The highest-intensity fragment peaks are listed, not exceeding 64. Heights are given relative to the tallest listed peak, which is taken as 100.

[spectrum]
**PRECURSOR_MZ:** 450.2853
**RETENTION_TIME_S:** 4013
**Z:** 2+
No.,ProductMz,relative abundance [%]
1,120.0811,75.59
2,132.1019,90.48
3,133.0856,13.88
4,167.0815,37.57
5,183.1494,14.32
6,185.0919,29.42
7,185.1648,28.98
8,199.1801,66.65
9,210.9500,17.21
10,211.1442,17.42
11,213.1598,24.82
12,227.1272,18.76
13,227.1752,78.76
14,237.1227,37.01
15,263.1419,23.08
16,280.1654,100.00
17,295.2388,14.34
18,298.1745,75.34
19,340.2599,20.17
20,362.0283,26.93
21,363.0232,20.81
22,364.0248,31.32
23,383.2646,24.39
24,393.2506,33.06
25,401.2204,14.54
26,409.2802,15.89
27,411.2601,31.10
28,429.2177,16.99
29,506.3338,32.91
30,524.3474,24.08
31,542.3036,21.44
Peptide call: IILPSLML - 90%; else IIIPSLML - 5%
The I/L forms fit the peaks equally well.
Mods: none
Molecular formula: C43H78N8O10S
Monoisotopic mass: 898.5562 Da
Cleavages seen: 5 of 7
Precursor neutral mass: 898.556 Da
Order not fixed by the main ion series: P4-S5
Explained peaks, assuming the first: 132.1019 is y1 +L; 263.1419 is y2 +M; 227.1752 is b2 +II; 340.2599 is b3 +L; 524.3474 is b5 +PS; 542.3036 is y5-H2O; 506.3338 is b5-H2O; 199.1801 is a2; 280.1654 is int LPS-H2O; 298.1745 is int LPS; 411.2601 is int ILPS; 429.2177 is int PSLM

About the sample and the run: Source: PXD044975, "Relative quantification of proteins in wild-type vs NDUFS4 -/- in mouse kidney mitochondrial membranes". Species sampled: Mus musculus. Recorded for this sample: material: kidney mitochondrial membranes; genotype: wild type; health: healthy; time: age 4-5 weeks. Protease used: trypsin. The spectra come from Q Exactive HF, and fragmentation was by HCD.